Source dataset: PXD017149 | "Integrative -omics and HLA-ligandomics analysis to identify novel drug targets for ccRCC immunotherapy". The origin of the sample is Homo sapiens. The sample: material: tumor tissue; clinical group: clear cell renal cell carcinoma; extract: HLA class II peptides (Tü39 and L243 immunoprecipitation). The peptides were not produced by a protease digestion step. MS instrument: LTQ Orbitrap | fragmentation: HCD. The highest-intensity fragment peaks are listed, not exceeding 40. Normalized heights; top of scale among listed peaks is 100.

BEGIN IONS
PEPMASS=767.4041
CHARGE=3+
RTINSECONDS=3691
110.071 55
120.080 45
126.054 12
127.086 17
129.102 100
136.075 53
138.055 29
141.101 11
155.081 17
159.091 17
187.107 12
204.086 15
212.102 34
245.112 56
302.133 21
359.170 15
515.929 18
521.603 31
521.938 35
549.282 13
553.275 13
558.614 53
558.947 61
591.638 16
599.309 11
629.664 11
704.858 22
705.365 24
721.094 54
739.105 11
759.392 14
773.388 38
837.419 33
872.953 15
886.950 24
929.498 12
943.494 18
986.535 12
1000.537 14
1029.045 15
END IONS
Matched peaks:
mz,ion
245.112,y2 +PE
302.133,y3 +G
599.309,b9(2+)
704.858,b11(2+) +PN
773.388,b12(2+) +H
837.419,b13(2+) +Q
886.950,b14(2+) +V
943.494,b15(2+) +L
110.071,immonium H
159.091,immonium W
705.365,b11(2+) 13C
Peptide matches:
1. EERPRLWVMPNHQVLLGPE | fairly high
Mods: none
Elemental formula: C103H162N30O28S
Monoisotopic mass: 2299.1896 Da
Cleavages seen: 8 of 18
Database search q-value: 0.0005
From protein: Proline-rich acidic protein 1 (PRAP1, Q96NZ9)
Order taken from the database: E1-M9, P10-N11, P18-E19